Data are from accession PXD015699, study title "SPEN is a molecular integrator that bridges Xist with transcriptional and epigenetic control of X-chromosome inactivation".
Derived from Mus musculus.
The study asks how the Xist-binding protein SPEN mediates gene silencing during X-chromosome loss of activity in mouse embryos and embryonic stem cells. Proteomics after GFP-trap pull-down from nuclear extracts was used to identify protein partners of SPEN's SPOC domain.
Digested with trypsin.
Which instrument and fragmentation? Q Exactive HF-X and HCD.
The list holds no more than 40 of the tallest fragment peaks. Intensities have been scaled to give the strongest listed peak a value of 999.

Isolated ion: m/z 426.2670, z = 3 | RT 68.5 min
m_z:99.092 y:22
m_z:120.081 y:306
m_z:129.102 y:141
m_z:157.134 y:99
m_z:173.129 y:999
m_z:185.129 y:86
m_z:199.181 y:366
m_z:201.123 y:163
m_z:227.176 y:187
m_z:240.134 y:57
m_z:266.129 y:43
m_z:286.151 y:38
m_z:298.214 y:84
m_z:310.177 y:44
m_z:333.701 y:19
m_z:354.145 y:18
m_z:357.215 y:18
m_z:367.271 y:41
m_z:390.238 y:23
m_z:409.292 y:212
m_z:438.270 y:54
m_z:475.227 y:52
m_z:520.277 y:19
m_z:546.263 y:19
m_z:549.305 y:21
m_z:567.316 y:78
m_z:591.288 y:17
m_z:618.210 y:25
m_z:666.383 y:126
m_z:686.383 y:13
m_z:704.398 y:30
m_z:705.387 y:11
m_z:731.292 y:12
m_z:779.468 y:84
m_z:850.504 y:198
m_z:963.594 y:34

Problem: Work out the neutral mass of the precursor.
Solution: Computed: 1275.779 Da. Method: (m/z − 1.00728) × 3.

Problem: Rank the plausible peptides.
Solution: SILLALVEKYK, probability 0.99

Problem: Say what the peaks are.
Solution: 310.177: y2, 438.270: y3, 567.316: y4, 666.383: y5, 779.468: y6, 390.238: y6++, 850.504: y7, 963.594: y8, 201.123: b2, 129.102: y1-H2O, 549.305: y4-H2O, 173.129: a2, 157.134: LA-CO internal, 185.129: LA internal, 199.181: IL-CO internal, 227.176: IL internal, 298.214: LLA internal, 357.215: VEK internal, 520.277: VEKY internal

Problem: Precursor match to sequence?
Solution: The calculated value is m/z 426.2674, and the resulting error is -0.8 ppm.

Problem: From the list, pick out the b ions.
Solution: b2.

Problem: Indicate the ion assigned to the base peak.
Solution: The signal at m/z 173.129 is annotated a2: the first 2 residues (SI), charge 1+, minus CO.